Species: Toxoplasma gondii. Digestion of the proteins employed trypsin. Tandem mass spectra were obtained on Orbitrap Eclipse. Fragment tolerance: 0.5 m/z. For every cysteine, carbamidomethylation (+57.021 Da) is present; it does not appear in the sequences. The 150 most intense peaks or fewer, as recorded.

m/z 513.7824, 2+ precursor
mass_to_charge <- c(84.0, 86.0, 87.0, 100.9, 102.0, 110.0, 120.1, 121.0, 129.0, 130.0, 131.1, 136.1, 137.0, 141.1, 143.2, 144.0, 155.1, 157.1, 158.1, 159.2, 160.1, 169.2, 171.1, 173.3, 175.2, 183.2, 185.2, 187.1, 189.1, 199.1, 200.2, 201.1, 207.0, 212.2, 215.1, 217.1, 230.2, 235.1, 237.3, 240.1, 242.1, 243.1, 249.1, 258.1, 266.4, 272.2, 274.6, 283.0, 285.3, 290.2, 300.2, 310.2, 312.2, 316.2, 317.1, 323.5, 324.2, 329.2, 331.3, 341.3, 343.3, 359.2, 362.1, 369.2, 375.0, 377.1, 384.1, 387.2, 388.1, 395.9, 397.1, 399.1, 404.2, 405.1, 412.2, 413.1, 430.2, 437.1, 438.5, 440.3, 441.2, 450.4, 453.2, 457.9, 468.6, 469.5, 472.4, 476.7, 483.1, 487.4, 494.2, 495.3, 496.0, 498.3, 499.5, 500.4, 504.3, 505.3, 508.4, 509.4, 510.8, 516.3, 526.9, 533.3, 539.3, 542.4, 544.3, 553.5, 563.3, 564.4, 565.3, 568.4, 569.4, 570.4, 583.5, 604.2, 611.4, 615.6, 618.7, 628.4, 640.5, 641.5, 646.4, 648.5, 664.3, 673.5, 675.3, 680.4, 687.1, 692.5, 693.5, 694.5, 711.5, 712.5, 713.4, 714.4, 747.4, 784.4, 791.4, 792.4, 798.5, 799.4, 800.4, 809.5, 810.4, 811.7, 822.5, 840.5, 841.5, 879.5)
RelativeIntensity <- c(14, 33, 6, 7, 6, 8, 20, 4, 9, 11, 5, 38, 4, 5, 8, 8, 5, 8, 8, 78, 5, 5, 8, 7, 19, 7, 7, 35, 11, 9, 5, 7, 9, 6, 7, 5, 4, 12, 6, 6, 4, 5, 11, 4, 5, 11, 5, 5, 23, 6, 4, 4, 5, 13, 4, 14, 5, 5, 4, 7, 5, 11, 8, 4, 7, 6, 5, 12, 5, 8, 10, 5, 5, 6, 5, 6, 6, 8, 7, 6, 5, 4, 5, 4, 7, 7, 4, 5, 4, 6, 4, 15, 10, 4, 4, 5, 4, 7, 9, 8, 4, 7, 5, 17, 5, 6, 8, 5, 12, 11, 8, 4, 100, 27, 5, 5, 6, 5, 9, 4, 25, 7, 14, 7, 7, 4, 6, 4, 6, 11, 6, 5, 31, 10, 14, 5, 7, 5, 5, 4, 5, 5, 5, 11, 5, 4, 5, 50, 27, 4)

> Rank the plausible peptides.
SVEAAPLSPR, probability 99%

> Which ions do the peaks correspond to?
mz,ion
175.2,y1
272.2,y2
359.2,y3
472.4,y4
569.4,y5
285.3,y5^2+
640.5,y6
711.5,y7
840.5,y8
187.1,b2
316.2,b3
387.2,b4
157.1,y1-H2O
822.5,y8-H2O
169.2,b2-H2O
369.2,b4-H2O
440.3,b5-H2O
159.2,a2
86.0,immonium L/I
570.4,y5 iso1
641.5,y6 iso1
712.5,y7 iso1
841.5,y8 iso1